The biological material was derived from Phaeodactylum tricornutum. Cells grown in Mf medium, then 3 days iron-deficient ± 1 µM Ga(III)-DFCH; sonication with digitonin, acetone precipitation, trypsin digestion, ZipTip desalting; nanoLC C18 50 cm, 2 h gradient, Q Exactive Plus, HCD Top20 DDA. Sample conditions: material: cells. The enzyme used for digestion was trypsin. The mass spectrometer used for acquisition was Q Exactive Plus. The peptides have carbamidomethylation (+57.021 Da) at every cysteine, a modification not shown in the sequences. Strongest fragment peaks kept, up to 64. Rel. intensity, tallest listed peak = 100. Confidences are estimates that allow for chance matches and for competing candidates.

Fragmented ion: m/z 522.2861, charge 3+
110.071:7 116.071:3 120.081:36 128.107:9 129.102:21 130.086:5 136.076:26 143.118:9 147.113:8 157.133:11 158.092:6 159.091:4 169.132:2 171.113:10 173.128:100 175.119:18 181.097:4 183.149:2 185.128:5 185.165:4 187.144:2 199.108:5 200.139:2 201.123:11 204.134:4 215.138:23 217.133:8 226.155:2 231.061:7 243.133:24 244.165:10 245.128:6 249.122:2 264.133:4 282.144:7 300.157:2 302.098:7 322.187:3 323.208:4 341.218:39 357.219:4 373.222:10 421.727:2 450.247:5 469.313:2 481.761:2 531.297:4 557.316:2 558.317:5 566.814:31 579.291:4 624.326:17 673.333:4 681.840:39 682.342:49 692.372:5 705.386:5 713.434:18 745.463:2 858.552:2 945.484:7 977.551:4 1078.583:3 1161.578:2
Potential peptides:
#1 LEFPTTYPFKPPK [very high]
Modified residues: none | Mass error: +1.8 ppm | Bond coverage: 8 of 12 | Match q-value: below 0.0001 | Organism: Phaeodactylum tricornutum | Precursor neutral mass: 1563.836 Da | Residues whose order the peaks leave open: L1-E2, F3-P4, T6-Y7, P8-F9
Labelled peaks: imm. F = 120.081, y1-H2O = 129.102, y1-NH3 = 130.086, imm. Y = 136.076, y1 = 147.113, y3++ = 171.113, a2 = 215.138, y2-H2O = 226.155, b2 = 243.133, y2 = 244.165, int(PTT-H2O) = 282.144, int(PTT) = 300.157, y3-H2O = 323.208, y3 = 341.218, y6++ = 357.219, int(PFK) = 373.222, y4 = 469.313, y6 = 713.434, y8 = 977.551, y9 = 1078.583